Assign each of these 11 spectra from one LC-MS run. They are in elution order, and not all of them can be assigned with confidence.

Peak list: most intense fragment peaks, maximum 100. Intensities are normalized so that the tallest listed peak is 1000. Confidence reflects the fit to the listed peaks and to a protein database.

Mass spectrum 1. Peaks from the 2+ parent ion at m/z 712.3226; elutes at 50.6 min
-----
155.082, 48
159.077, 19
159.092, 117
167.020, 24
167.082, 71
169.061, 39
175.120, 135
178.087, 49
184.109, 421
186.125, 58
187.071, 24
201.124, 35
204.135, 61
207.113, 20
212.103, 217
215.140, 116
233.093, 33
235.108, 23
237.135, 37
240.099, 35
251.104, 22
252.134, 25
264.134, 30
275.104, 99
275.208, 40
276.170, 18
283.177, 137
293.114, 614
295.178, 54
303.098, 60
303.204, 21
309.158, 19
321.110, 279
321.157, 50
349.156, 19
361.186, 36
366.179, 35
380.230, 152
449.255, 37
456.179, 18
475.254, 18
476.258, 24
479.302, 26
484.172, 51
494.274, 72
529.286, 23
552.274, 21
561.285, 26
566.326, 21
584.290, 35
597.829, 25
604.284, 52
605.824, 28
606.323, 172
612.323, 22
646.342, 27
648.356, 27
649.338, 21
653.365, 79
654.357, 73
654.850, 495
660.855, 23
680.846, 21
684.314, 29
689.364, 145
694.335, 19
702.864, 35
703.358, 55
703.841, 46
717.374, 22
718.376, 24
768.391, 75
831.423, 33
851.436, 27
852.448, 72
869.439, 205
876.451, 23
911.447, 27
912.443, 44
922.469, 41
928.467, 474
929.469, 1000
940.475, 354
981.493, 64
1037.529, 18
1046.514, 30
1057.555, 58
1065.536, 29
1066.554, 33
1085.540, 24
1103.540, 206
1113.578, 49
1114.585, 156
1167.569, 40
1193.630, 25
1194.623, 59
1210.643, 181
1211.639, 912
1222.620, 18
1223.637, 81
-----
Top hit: [Acetyl]-DYYATDSSGFKK, probability 0.55
Observed mass: 1422.631 Da
Peak labels: 275.208 is y2; 479.302 is y4; 566.326 is y5; 653.365 is y6; 768.391 is y7; 869.439 is y8; 940.475 is y9; 1103.540 is y10; 552.274 is y10^2+; 321.110 is b2; 484.172 is b3; 851.436 is y8-H2O; 922.469 is y9-H2O; 1085.540 is y10-H2O; 303.098 is b2-H2O; 293.114 is a2; 456.179 is a3

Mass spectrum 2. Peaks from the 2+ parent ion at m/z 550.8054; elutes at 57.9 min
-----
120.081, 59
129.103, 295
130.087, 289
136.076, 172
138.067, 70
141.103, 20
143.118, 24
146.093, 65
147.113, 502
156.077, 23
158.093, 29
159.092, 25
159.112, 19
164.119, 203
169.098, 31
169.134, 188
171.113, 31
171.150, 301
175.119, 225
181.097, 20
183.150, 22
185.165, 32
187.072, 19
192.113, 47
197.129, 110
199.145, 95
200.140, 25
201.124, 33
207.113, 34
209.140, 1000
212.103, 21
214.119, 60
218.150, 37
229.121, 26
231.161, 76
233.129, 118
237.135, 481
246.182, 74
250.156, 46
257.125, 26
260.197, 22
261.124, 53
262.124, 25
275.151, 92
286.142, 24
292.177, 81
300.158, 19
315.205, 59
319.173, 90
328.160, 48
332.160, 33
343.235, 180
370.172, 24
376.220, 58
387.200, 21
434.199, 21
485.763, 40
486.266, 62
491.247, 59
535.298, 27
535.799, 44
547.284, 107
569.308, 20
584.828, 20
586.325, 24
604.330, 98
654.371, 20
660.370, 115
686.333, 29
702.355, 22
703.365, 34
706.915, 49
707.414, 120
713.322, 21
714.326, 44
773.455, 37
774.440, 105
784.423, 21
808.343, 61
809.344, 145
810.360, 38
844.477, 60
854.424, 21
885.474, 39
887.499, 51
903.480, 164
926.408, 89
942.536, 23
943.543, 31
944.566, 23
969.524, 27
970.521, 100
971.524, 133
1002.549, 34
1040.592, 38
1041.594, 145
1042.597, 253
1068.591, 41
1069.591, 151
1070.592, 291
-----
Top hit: VNNLIIDGSR, probability 0.90
Mods: none
Calculated mass: 1099.5986 Da
Precursor error: -2.1 ppm
Cleavages seen: 7 of 9
Protein match: Low molecular mass lipoprotein PBMHPC-21 (P09337)
Protein positions: 69-78
Observed mass: 1099.596 Da
Peak labels: 175.119 is y1; 319.173 is y3; 434.199 is y4; 547.284 is y5; 660.370 is y6; 773.455 is y7; 887.499 is y8; 214.119 is b2; 328.160 is b3; 158.093 is y1-NH3

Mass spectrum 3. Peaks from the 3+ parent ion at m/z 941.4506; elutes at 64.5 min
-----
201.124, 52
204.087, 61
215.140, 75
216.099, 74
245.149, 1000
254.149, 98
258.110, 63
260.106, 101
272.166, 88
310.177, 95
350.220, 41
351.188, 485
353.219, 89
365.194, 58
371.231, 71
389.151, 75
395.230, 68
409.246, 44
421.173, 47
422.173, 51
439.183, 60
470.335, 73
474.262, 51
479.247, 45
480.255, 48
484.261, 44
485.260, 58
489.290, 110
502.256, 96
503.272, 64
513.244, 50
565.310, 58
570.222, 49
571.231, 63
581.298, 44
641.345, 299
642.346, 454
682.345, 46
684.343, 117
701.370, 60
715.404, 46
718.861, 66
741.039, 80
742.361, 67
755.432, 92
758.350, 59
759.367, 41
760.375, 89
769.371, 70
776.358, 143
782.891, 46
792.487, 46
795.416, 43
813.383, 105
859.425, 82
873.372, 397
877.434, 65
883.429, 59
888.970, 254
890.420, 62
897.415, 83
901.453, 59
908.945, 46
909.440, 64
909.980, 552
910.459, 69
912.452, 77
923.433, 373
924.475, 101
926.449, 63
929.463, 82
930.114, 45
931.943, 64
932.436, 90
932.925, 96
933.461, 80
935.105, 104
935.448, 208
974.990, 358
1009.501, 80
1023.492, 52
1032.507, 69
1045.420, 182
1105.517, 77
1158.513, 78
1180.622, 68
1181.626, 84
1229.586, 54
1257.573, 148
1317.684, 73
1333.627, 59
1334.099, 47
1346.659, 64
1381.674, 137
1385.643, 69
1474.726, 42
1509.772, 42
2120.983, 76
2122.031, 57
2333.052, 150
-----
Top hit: SQQEERN[Deamidated]GDLVQGSYSLVEPDGTRR selected as M+1, probability 0.90
Mods: deamidation on N7
Calculated mass: 2820.3274 Da
Cleavages seen: 9 of 24
Observed mass: 2821.330 Da (M+1 peak)
Peak labels: 489.290 is y4; 245.149 is y4^2+; 701.370 is y6; 351.188 is y6^2+; 718.861 is y13^2+; 782.891 is y14^2+; 888.970 is y16^2+; 974.990 is y18^2+; 1032.507 is y19^2+; 216.099 is b2; 758.350 is b6; 873.372 is b7; 1045.420 is b9; 1158.513 is b10; 1257.573 is b11; 1385.643 is b12; 2120.983 is b19; 2333.052 is b21; 684.343 is y6-NH3; 813.383 is y7-NH3; 912.452 is y8-NH3; 1023.492 is y19-H2O^2+; 1229.586 is a11; 935.105 is p-H2O^3+; 935.448 is p-NH3^3+; 201.124 is internal-SL; 258.110 is internal-QE

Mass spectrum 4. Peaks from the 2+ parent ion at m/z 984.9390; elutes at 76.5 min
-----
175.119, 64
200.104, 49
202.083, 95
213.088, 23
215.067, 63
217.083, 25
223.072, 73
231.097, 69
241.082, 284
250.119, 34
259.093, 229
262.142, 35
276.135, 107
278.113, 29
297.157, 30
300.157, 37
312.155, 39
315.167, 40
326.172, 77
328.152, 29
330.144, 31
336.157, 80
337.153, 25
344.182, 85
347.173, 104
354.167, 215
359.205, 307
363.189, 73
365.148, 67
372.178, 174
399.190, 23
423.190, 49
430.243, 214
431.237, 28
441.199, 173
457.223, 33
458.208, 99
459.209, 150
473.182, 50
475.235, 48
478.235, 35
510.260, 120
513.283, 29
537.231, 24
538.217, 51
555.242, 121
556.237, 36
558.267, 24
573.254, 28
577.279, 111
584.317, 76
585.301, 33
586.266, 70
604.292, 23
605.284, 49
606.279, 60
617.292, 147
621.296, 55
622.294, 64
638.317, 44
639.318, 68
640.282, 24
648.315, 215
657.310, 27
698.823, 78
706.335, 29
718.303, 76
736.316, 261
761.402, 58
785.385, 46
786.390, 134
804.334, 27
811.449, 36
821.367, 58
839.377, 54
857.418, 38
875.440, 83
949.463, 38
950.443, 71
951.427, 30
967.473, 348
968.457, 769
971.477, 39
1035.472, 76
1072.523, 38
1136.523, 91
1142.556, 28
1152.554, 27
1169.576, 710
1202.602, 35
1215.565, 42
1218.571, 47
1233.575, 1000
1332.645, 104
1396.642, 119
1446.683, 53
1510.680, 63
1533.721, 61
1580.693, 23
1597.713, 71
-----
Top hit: [Acetyl]-DTLSNYPTC[Carbamidomethyl]NIAM[Oxidation]APSR, probability 0.85
Mods: acetylation on the N-terminus, carbamidomethylation on C9 and oxidation on M13
Calculated mass: 1967.8717 Da
Precursor error: -4.2 ppm
Cleavages seen: 14 of 16
Protein match: Transferrin (692564, O97158)
Protein positions: 588-604
Observed mass: 1967.863 Da
Peak labels: 175.119 is y1; 359.205 is y3; 430.243 is y4; 577.279 is y5; 648.315 is y6; 761.402 is y7; 875.440 is y8; 1035.472 is y9; 1136.523 is y10; 1233.575 is y11; 617.292 is y11^2+; 1396.642 is y12; 698.823 is y12^2+; 1510.680 is y13; 1597.713 is y14; 259.093 is b2; 372.178 is b3; 459.209 is b4; 573.254 is b5; 736.316 is b6; 513.283 is y5-CH4SO; 584.317 is y6-CH4SO; 811.449 is y8-CH4SO; 971.477 is y9-CH4SO; 1072.523 is y10-CH4SO; 1169.576 is y11-CH4SO; 1215.565 is y11-H2O; 1332.645 is y12-CH4SO; 1446.683 is y13-CH4SO; 1533.721 is y14-CH4SO; 1580.693 is y14-NH3; 241.082 is b2-H2O; 354.167 is b3-H2O; 441.199 is b4-H2O; 555.242 is b5-H2O; 718.303 is b6-H2O; 231.097 is a2; 344.182 is a3; 202.083 is internal-SN; 250.119 is internal-NY-CO; 278.113 is internal-NY; 297.157 is internal-LSN-H2O; 315.167 is internal-LSN; 365.148 is internal-SNY; 473.182 is internal-PTC[Carbamidomethyl]N; 478.235 is internal-LSNY; 586.266 is internal-PTC[Carbamidomethyl]NI

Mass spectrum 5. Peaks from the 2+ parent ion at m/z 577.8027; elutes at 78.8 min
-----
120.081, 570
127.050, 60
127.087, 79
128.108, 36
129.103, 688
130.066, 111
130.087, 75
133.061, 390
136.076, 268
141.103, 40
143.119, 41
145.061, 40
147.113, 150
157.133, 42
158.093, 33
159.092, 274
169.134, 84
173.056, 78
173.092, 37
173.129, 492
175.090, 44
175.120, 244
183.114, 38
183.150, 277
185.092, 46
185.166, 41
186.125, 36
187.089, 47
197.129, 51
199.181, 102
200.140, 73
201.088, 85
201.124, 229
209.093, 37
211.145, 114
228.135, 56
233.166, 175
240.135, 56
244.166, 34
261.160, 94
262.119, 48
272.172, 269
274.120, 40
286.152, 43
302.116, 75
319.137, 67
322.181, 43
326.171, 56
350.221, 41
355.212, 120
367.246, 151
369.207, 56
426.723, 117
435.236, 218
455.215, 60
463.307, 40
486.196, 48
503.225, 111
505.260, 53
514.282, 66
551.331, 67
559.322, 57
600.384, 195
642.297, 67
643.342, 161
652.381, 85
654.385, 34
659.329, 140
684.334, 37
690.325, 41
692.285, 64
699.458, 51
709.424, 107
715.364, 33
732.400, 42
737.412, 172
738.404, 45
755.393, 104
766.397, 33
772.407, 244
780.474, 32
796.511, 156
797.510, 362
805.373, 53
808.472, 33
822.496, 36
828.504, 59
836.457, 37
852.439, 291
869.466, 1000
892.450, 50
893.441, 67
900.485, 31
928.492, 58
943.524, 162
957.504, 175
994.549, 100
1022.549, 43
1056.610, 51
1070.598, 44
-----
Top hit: GDLPLRPSWN, probability 0.99
Mods: none
Calculated mass: 1153.5880 Da
Precursor error: +2.5 ppm
Cleavages seen: 7 of 9
Observed mass: 1153.591 Da
Peak labels: 133.061 is y1; 319.137 is y2; 503.225 is y4; 659.329 is y5; 772.407 is y6; 869.466 is y7; 435.236 is y7^2+; 173.056 is b2; 652.381 is b6; 836.457 is b8; 1022.549 is b9; 302.116 is y2-NH3; 486.196 is y4-NH3; 642.297 is y5-NH3; 755.393 is y6-NH3; 852.439 is y7-NH3; 426.723 is y7-NH3^2+; 732.400 is b7-NH3; 145.061 is a2; 808.472 is a8; 994.549 is a9; 326.171 is internal-DLP; 367.246 is internal-PLR; 551.331 is internal-PLRPS; 737.412 is internal-PLRPSW; 159.092 is imm W

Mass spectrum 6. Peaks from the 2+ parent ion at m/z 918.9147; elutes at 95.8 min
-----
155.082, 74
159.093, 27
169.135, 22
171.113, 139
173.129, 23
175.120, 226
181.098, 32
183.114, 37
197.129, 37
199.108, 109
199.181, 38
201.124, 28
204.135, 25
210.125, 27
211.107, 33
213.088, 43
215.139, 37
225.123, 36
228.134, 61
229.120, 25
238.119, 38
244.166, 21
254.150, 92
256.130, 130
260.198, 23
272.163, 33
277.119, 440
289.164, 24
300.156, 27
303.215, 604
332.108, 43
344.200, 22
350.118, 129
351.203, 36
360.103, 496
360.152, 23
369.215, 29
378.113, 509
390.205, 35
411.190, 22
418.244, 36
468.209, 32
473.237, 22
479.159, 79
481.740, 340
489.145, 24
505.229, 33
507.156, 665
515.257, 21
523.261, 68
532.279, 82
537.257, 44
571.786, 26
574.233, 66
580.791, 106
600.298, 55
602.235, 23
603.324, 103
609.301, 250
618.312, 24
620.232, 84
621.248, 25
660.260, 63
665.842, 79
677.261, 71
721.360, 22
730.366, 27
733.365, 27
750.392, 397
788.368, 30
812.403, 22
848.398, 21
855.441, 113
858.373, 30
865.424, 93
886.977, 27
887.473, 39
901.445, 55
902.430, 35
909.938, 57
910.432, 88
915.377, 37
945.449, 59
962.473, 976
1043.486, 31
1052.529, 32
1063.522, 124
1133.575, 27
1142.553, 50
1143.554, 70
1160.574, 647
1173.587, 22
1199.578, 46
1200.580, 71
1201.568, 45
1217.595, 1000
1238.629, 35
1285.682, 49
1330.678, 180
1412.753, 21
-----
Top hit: C[Pyro-carbamidomethyl]SFELGPTPDFANDKR, probability 0.70
Observed mass: 1835.815 Da
Peak labels: 175.120 is y1; 303.215 is y2; 418.244 is y3; 603.324 is y5; 750.392 is y6; 865.424 is y7; 962.473 is y8; 481.740 is y8^2+; 1063.522 is y9; 1160.574 is y10; 580.791 is y10^2+; 1217.595 is y11; 609.301 is y11^2+; 1330.678 is y12; 665.842 is y12^2+; 730.366 is y13^2+; 378.113 is b3; 507.156 is b4; 677.261 is b6; 515.257 is y4-NH3; 733.365 is y6-NH3; 848.398 is y7-NH3; 945.449 is y8-NH3; 523.261 is y9-H2O^2+; 1142.553 is y10-H2O; 1143.554 is y10-NH3; 571.786 is y10-H2O^2+; 1199.578 is y11-H2O; 600.298 is y11-H2O^2+; 721.360 is y13-H2O^2+; 360.103 is b3-H2O; 489.145 is b4-H2O; 602.235 is b5-H2O; 350.118 is a3; 479.159 is a4; 155.082 is internal-GP; 171.113 is internal-LG; 181.098 is internal-PT-H2O; 199.108 is internal-PT; 213.088 is internal-PD; 238.119 is internal-GPT-H2O; 256.130 is internal-GPT; 277.119 is internal-FE; 300.156 is internal-ELG; 369.215 is internal-LGPT; 390.205 is internal-FEL; 411.190 is internal-PTPD

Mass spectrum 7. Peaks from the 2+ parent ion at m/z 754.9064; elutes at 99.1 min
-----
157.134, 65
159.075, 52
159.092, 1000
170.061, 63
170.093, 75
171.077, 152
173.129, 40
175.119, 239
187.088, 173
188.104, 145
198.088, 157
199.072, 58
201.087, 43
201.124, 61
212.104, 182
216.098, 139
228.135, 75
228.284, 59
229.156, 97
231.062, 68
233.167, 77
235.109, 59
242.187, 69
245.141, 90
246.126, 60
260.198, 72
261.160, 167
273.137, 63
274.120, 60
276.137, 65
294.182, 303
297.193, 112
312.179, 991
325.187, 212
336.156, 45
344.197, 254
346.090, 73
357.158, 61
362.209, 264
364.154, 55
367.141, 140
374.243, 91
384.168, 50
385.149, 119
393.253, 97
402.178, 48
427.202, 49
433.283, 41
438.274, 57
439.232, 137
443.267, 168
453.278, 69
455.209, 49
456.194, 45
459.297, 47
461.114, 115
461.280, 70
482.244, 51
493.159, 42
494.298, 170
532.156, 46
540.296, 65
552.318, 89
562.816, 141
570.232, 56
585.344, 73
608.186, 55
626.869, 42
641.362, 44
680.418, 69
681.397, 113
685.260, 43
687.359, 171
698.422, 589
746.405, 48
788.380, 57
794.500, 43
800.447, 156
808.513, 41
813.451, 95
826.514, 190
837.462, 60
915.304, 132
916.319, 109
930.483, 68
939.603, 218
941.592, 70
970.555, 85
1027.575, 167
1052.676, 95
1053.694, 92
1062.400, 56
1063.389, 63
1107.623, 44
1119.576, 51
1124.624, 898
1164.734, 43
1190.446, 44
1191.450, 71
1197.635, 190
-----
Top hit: C[Pyro-carbamidomethyl]LKPGGLLFIDHR, probability 0.75
Observed mass: 1507.798 Da
Peak labels: 175.119 is y1; 312.179 is y2; 427.202 is y3; 540.296 is y4; 687.359 is y5; 800.447 is y6; 970.555 is y8; 1027.575 is y9; 1124.624 is y10; 562.816 is y10^2+; 626.869 is y11^2+; 482.244 is b4; 1197.635 is b11; 746.405 is p-NH3^2+; 212.104 is internal-PGG; 228.135 is internal-GGL; 325.187 is internal-PGGL; 374.243 is internal-LLF; 438.274 is internal-PGGLL; 585.344 is internal-PGGLLF

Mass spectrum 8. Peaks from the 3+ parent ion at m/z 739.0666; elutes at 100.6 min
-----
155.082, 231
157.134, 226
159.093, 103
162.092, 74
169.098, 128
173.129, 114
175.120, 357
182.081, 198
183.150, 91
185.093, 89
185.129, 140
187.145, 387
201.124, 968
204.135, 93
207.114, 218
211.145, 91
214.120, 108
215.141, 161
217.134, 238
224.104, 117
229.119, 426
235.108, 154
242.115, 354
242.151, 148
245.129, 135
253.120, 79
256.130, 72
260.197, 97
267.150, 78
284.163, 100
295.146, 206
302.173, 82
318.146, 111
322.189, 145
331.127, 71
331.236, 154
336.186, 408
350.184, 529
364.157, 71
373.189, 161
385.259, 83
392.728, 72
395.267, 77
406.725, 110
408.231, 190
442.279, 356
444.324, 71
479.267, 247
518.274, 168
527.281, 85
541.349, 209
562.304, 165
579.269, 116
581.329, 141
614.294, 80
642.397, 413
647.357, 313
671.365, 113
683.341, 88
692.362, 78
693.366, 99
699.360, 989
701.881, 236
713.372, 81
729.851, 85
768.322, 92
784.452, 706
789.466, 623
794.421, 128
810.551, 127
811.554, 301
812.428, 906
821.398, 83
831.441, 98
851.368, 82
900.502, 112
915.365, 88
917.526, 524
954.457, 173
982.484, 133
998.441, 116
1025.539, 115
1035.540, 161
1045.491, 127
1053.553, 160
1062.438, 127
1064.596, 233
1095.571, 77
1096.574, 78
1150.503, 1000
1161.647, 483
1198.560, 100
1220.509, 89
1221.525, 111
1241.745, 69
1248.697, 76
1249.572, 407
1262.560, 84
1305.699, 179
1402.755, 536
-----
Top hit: YREIHIPGSPFQFTVGPLR selected as M+1, probability 0.99
Mods: none
Calculated mass: 2213.1746 Da
Cleavages seen: 13 of 18
Observed mass: 2214.178 Da (M+1 peak)
Peak labels: 175.120 is y1; 385.259 is y3; 442.279 is y4; 541.349 is y5; 642.397 is y6; 789.466 is y7; 917.526 is y8; 1064.596 is y9; 1161.647 is y10; 581.329 is y10^2+; 1305.699 is y12; 1402.755 is y13; 701.881 is y13^2+; 562.304 is b4; 699.360 is b5; 350.184 is b5^2+; 406.725 is b6^2+; 1053.553 is b9; 527.281 is b9^2+; 713.372 is b12^2+; 900.502 is y8-NH3; 693.366 is y13-NH3^2+; 1035.540 is b9-H2O; 518.274 is b9-H2O^2+; 671.365 is a5; 224.104 is internal-PGS-H2O; 242.115 is internal-PGS; 373.189 is internal-PFQ; 614.294 is internal-PGSPFQ

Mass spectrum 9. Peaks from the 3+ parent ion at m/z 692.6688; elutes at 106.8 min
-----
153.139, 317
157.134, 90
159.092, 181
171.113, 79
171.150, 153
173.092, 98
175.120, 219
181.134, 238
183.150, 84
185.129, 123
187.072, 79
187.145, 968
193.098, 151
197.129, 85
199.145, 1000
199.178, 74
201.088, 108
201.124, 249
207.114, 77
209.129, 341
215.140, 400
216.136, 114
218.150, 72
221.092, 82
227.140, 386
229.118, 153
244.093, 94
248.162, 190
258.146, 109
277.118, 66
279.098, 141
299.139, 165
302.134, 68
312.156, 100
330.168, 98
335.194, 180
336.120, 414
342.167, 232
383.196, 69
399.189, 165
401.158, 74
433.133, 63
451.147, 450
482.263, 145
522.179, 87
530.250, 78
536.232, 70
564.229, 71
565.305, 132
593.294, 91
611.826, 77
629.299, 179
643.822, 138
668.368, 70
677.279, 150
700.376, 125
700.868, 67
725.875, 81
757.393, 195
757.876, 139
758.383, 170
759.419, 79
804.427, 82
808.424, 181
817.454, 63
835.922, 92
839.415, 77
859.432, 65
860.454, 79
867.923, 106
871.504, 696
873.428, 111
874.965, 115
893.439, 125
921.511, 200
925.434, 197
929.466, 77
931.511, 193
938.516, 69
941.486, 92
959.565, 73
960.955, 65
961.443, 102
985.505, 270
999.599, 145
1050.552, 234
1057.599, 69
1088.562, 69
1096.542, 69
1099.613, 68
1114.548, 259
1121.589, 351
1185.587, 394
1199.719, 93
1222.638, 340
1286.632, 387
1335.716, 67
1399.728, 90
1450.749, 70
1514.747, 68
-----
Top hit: [Acetyl]-LADGYDLTAELDKM[Oxidation]FSTK, probability 0.80
Observed mass: 2074.985 Da
Peak labels: 248.162 is y2; 335.194 is y3; 482.263 is y4; 629.299 is y5; 757.393 is y6; 985.505 is y8; 1114.548 is y9; 1185.587 is y10; 593.294 is y10^2+; 1286.632 is y11; 643.822 is y11^2+; 1399.728 is y12; 1514.747 is y13; 757.876 is y13^2+; 839.415 is y14^2+; 867.923 is y15^2+; 925.434 is y16^2+; 960.955 is y17^2+; 227.140 is b2; 342.167 is b3; 399.189 is b4; 677.279 is b6; 808.424 is y7-CH4SO; 921.511 is y8-CH4SO; 1050.552 is y9-CH4SO; 1096.542 is y9-H2O; 1121.589 is y10-CH4SO; 1222.638 is y11-CH4SO; 611.826 is y11-CH4SO^2+; 1335.716 is y12-CH4SO; 1450.749 is y13-CH4SO; 725.875 is y13-CH4SO^2+; 835.922 is y15-CH4SO^2+; 893.439 is y16-CH4SO^2+; 209.129 is b2-H2O; 199.145 is a2; 244.093 is internal-ADG; 302.134 is internal-TAE; 312.156 is internal-DLT-H2O; 330.168 is internal-DLT; 336.120 is internal-DGY; 451.147 is internal-DGYD; 758.383 is y13^2+ 13C

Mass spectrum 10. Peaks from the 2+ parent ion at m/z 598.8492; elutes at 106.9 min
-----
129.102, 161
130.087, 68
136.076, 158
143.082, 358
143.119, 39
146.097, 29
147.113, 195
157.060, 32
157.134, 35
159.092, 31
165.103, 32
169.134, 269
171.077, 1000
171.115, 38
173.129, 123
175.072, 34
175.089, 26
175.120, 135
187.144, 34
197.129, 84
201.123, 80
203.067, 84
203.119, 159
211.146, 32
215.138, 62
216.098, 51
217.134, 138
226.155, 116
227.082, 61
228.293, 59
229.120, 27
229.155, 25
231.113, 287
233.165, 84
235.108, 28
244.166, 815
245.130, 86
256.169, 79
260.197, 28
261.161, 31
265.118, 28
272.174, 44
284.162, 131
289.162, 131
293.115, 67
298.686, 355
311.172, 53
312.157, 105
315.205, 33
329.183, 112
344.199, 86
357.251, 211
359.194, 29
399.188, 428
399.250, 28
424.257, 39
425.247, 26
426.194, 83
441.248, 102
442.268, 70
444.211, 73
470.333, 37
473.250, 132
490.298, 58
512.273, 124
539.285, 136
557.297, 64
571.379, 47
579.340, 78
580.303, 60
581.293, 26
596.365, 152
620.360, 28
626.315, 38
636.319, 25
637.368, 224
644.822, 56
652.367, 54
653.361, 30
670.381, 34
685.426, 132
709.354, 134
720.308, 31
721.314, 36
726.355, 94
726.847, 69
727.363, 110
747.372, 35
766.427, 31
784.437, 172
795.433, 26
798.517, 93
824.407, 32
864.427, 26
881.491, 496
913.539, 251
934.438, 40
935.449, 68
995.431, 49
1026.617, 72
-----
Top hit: [Delta:H(2)C(2)]-SGLDLNTILPK, probability 0.90
Mods: an acetaldehyde adduct on the N-terminus
Calculated mass: 1195.6812 Da
Precursor error: +2.2 ppm
Cleavages seen: 9 of 10
Protein match: Antichymotrypsin-1 (Q03383)
Protein positions: 298-308
Observed mass: 1195.684 Da
Peak labels: 147.113 is y1; 244.166 is y2; 357.251 is y3; 470.333 is y4; 571.379 is y5; 685.426 is y6; 798.517 is y7; 913.539 is y8; 1026.617 is y9; 171.077 is b2; 284.162 is b3; 399.188 is b4; 512.273 is b5; 626.315 is b6; 727.363 is b7; 129.102 is y1-H2O; 130.087 is y1-NH3; 226.155 is y2-H2O; 709.354 is b7-H2O; 143.082 is a2; 256.169 is a3; 311.172 is internal-LNT-H2O; 329.183 is internal-LNT; 442.268 is internal-LNTI; 444.211 is internal-DLNT

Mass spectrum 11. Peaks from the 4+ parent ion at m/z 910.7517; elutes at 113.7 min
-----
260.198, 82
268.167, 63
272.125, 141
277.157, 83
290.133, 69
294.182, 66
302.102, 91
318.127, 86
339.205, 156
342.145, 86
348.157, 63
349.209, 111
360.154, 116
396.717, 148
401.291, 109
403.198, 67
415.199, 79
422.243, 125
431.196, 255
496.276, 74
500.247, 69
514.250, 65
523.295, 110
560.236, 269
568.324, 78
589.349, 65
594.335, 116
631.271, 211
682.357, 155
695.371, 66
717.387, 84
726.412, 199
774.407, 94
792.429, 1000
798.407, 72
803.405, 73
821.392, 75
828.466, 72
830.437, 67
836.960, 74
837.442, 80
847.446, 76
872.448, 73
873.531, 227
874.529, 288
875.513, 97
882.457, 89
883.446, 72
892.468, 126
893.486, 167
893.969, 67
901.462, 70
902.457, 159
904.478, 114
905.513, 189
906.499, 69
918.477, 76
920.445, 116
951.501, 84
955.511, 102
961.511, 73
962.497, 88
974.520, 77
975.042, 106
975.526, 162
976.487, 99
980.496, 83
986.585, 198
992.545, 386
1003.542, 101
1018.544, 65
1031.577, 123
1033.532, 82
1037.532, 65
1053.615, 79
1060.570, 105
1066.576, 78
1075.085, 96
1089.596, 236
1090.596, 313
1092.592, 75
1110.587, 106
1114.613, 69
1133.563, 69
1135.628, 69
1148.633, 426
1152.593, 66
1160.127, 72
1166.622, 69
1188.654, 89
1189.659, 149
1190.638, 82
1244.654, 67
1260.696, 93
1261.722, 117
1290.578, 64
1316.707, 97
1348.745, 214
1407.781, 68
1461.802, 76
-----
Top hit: TQPQLLHHPQLAFFKDYLISLGVSLPTATFGAK selected as M+1, probability 0.90
Mods: none
Calculated mass: 3637.9661 Da
Cleavages seen: 13 of 32
Protein match: STI1 domain-containing protein (101742938, A0A8R2AL80)
Protein positions: 22-54
Observed mass: 3638.978 Da (M+1 peak)
Peak labels: 422.243 is y4; 523.295 is y5; 594.335 is y6; 695.371 is y7; 792.429 is y8; 396.717 is y8^2+; 905.513 is y9; 992.545 is y10; 1148.633 is y12; 1261.722 is y13; 1348.745 is y14; 955.511 is b8; 951.501 is b16^2+; 1089.596 is b18^2+; 1189.659 is b20^2+; 774.407 is y8-H2O; 974.520 is y10-H2O; 975.526 is y10-NH3; 918.477 is y18-NH3^2+; 339.205 is internal-PQL; 589.349 is internal-PQLLH; 726.412 is internal-PQLLHH

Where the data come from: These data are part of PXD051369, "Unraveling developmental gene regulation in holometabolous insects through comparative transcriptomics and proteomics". Species: Bombyx mori. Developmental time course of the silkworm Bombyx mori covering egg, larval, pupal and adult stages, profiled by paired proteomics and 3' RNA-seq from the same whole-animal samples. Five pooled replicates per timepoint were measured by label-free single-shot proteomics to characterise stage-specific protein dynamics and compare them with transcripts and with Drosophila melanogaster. Conditions of this sample: material: whole animal; time: pupa, day 3 post-pupation; stage: pupa. The proteins were cleaved with trypsin. Spectra from Orbitrap Exploris 480, fragmentation method HCD.